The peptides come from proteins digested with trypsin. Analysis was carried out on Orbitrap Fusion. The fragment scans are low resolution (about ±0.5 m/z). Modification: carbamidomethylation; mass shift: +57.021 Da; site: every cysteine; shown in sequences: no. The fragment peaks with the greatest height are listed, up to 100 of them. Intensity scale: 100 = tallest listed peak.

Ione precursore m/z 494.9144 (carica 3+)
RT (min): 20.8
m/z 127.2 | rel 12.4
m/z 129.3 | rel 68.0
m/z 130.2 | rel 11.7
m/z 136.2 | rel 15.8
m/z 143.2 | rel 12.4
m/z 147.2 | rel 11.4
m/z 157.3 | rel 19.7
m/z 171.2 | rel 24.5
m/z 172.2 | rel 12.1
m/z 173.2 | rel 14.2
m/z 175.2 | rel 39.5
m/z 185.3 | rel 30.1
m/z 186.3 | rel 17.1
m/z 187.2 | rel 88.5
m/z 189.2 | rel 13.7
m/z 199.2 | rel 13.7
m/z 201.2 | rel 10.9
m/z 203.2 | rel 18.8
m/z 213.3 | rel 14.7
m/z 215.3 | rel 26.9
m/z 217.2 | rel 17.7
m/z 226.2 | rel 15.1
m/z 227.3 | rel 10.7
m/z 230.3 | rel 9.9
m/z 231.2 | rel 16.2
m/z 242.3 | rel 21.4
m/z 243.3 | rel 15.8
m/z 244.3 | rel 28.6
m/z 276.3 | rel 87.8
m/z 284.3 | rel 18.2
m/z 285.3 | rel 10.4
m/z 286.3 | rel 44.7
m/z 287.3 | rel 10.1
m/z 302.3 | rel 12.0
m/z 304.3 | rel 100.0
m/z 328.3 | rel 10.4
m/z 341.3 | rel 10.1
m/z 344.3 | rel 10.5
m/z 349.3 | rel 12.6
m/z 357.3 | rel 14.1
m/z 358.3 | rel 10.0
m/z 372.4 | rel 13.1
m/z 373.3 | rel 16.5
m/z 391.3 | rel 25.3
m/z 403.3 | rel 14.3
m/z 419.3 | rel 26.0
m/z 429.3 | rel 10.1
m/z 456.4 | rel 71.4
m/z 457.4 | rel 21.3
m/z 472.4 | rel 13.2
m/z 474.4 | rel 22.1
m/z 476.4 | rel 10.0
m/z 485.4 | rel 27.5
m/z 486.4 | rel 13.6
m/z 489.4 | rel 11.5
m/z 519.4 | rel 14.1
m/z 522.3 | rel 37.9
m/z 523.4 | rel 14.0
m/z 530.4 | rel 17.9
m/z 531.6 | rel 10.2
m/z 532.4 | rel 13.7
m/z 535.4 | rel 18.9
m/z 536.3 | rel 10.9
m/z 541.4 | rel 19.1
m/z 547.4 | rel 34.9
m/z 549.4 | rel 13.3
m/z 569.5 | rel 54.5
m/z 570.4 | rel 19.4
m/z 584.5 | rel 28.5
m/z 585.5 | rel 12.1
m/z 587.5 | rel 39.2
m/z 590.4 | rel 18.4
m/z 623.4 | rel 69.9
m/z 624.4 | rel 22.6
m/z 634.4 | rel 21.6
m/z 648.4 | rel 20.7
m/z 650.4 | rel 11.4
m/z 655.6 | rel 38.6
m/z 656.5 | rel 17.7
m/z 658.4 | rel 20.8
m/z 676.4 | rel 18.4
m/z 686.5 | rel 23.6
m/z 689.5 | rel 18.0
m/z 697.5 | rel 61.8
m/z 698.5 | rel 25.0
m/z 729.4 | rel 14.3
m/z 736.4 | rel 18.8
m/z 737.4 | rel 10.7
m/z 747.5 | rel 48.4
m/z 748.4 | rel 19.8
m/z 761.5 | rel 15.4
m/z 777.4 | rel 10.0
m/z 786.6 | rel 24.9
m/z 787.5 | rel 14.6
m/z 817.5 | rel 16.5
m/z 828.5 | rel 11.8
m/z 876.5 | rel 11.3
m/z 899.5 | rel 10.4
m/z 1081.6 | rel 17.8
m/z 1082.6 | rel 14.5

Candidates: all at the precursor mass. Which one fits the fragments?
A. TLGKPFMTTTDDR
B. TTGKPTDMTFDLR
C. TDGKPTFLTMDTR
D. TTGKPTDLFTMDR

The answer is TDGKPTFLTMDTR, option C.

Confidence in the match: 99%
Interpreted peaks:
* 175.2 = y1
* 189.2 = a2
* 217.2 = b2
* 276.3 = y2
* 391.3 = y3
* 522.3 = y4
* 523.4 = y4 iso1
* 541.4 = y9++
* 623.4 = y5
* 624.4 = y5 iso1
* 729.4 = b7-H2O
* 736.4 = y6
* 737.4 = y6 iso1
* 747.5 = b7
* 748.4 = b7 iso1
* 1081.6 = y9
* 1082.6 = y9 iso1